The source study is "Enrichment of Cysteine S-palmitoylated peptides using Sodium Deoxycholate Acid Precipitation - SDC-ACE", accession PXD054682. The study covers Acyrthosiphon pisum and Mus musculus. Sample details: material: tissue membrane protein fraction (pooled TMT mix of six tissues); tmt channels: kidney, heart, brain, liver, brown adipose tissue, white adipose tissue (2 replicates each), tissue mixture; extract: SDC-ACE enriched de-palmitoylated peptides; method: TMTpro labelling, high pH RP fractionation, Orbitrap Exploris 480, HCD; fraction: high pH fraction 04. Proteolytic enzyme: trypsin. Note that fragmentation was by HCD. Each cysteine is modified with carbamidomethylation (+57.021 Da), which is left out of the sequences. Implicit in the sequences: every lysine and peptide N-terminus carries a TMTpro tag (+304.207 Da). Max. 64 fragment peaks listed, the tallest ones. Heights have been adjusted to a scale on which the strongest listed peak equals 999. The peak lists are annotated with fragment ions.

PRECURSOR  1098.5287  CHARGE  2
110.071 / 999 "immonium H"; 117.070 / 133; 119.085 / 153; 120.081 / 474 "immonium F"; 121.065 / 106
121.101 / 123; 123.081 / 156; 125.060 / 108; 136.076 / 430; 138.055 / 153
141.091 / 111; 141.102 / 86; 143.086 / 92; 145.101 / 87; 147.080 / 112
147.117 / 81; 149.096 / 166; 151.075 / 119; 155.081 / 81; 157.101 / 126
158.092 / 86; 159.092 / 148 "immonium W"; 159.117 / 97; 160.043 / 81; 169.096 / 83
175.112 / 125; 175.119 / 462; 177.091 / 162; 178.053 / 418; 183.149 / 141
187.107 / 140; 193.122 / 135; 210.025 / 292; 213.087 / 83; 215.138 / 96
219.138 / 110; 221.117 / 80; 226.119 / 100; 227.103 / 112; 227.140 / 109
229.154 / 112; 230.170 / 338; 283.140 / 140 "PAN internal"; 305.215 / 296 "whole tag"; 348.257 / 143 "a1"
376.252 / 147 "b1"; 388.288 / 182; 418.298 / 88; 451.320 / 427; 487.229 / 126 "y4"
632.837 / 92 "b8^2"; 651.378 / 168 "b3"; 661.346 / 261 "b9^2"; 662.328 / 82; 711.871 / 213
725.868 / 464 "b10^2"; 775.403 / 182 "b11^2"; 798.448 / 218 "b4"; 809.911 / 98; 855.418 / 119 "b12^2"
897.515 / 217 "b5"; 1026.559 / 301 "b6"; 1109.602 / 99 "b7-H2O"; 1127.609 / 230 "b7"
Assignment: AFQFVETHGEVCPANW (0.99)
Calculated monoisotopic mass: 2195.0431 Da
Error: -0.1 ppm
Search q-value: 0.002
Neutral mass: 2195.043 Da
Cleavage: one end was not made by the enzyme